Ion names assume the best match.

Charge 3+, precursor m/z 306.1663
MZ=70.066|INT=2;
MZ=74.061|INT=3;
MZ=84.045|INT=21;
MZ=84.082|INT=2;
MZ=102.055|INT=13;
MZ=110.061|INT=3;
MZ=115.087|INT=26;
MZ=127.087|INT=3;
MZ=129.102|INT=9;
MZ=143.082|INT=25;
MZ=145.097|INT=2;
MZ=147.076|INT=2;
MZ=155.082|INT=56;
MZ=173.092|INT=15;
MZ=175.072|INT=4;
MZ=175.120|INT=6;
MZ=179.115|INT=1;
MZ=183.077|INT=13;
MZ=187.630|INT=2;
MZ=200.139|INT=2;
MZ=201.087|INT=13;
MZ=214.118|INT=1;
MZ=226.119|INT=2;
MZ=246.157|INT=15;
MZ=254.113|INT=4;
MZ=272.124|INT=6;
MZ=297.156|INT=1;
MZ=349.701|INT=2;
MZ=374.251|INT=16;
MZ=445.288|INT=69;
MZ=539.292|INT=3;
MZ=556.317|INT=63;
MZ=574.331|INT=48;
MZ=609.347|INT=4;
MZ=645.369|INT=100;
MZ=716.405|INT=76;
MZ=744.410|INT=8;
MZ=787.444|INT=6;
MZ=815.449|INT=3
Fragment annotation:
175.120: y1
246.157: y2
374.251: y3
187.630: y3^2
445.288: y4
574.331: y5
645.369: y6
716.405: y7
787.444: y8
201.087: b2
272.124: b3
179.115: y3-NH3^2
556.317: y5-H2O
349.701: y7-H2O^2
183.077: b2-H2O
254.113: b3-H2O
102.055: a1
173.092: a2
115.087: int(AA-CO)
143.082: int(AA)
200.139: int(AK)
214.118: int(AAA)
84.045: imm. E-H2O
84.082: imm. K-NH3
Rank 1: EAAAEAKAR (prob. 0.99)
Modifications: none
Calculated monoisotopic mass: 915.4774 Da
Matched intensity: 84%
Cleavages seen: 8 of 8
Protein's organism: Homo sapiens
Observed mass: 915.477 Da
Order not shown by the fragments: none

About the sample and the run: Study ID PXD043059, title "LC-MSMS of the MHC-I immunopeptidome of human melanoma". Sample: Homo sapiens. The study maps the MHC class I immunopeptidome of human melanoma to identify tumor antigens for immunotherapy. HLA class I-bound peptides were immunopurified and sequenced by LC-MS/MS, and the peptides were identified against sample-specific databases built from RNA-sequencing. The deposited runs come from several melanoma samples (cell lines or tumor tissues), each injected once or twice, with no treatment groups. Sample conditions: extract: MHC class I immunoprecipitated peptides. The samples were not digested with a protease. Run on orbitrap.